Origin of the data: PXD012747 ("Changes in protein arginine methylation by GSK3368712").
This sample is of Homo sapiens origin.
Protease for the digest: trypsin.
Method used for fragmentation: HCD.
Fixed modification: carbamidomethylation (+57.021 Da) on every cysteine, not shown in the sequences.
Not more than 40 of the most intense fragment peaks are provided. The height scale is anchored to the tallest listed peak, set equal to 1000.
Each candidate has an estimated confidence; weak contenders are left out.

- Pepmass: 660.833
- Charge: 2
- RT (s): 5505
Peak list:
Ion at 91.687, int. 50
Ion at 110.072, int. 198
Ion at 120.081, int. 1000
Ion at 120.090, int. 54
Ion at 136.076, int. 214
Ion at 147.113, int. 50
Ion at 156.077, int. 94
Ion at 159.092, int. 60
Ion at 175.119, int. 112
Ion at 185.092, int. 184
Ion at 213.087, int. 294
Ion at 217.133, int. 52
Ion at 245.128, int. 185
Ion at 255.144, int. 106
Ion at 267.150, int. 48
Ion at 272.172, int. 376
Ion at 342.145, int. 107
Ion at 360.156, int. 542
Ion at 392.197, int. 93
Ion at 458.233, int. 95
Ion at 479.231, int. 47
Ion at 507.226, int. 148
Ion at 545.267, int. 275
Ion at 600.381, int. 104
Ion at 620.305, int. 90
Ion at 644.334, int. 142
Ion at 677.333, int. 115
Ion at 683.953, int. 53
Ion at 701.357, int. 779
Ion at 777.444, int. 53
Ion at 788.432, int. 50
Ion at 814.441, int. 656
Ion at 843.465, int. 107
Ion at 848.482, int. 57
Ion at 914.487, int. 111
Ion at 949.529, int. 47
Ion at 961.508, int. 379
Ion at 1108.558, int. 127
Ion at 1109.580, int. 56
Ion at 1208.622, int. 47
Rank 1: DPFFLGVSGEPR - high
PTMs: none
Molecular formula: C61H89N15O18
Explained intensity: 79%
Backbone bonds with an ion: 9 of 11
From protein: RNA-binding protein 33 (RBM33, Q96EV2)
Location: 459-470
Fragment annotation: 120.08 = imm(F); 701.36 = y7; 814.44 = y8; 360.16 = b3; 961.51 = y9; 272.17 = y2; 213.09 = b2; 545.27 = y5; 245.13 = int. PF; 185.09 = a2; 507.23 = b4; 644.33 = y6; 677.33 = b6; 175.12 = y1; 342.15 = b3-H2O; 255.14 = y2-NH3; 458.23 = y4; 392.20 = int. PFF; 620.31 = b5; 217.13 = int. PF-CO; 479.23 = a4